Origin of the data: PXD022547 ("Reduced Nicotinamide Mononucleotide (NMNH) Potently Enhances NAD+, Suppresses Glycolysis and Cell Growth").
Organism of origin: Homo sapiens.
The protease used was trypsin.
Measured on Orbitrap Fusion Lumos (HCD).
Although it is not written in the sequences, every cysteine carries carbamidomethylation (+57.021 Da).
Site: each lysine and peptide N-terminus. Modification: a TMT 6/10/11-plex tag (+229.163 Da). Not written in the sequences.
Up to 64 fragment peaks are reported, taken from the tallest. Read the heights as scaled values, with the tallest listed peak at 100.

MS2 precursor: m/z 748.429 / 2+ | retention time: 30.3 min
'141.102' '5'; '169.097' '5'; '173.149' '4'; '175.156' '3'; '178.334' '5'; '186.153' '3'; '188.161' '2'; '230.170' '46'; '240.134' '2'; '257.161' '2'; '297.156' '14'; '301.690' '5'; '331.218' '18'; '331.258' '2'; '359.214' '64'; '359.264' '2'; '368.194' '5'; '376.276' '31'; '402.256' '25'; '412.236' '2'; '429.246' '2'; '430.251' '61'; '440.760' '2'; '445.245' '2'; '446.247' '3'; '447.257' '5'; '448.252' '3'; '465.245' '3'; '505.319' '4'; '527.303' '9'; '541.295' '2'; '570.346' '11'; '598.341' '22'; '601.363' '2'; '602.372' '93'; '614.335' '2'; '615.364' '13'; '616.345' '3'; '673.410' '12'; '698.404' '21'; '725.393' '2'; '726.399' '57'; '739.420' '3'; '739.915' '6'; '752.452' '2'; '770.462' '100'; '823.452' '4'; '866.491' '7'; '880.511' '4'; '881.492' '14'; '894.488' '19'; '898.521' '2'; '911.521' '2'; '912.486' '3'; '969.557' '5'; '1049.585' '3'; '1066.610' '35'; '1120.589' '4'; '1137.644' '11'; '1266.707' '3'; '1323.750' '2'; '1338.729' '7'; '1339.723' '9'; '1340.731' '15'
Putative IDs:
1. EAPAQPAPEK: near certain
Mods: only the fixed ones
Formula: C61[13C]8H112N14[15N]2O20
Taxon: Homo sapiens
Observed mass: 1494.843 Da
Stretches of unproven order: none
Peak annotations:
'141.102' '5' [int(AP-CO)]; '169.097' '5' [int(AP)]; '173.149' '4' [unknown]; '175.156' '3' [unknown]; '178.334' '5' [unknown]; '186.153' '3' [unknown]; '188.161' '2' [unknown]; '230.170' '46' [cleaved tag]; '240.134' '2' [int(APA)]; '257.161' '2' [unknown]; '297.156' '14' [int(PAQ)]; '301.690' '5' [unknown]; '331.218' '18' [a1]; '331.258' '2' [unknown]; '359.214' '64' [b1]; '359.264' '2' [unknown]; '368.194' '5' [int(APAQ)]; '376.276' '31' [y1]; '402.256' '25' [a2]; '412.236' '2' [b2-H2O]; '429.246' '2' [unknown]; '430.251' '61' [b2]; '440.760' '2' [y6-H2O++]; '445.245' '2' [unknown]; '446.247' '3' [unknown]; '447.257' '5' [unknown]; '448.252' '3' [unknown]; '465.245' '3' [int(PAQPA)]; '505.319' '4' [y2]; '527.303' '9' [b3]; '541.295' '2' [unknown]; '570.346' '11' [a4]; '598.341' '22' [b4]; '601.363' '2' [unknown]; '602.372' '93' [y3]; '614.335' '2' [unknown]; '615.364' '13' [unknown]; '616.345' '3' [unknown]; '673.410' '12' [y4]; '698.404' '21' [a5]; '725.393' '2' [unknown]; '726.399' '57' [b5]; '739.420' '3' [parent-H2O++]; '739.915' '6' [parent-NH3++]; '752.452' '2' [y5-H2O]; '770.462' '100' [y5]; '823.452' '4' [b6]; '866.491' '7' [a7]; '880.511' '4' [y6-H2O]; '881.492' '14' [y6-NH3]; '894.488' '19' [b7]; '898.521' '2' [y6]; '911.521' '2' [unknown]; '912.486' '3' [unknown]; '969.557' '5' [y7]; '1049.585' '3' [y8-NH3]; '1066.610' '35' [y8]; '1120.589' '4' [b9]; '1137.644' '11' [y9]; '1266.707' '3' [unknown]; '1323.750' '2' [unknown]; '1338.729' '7' [unknown]; '1339.723' '9' [unknown]; '1340.731' '15' [unknown]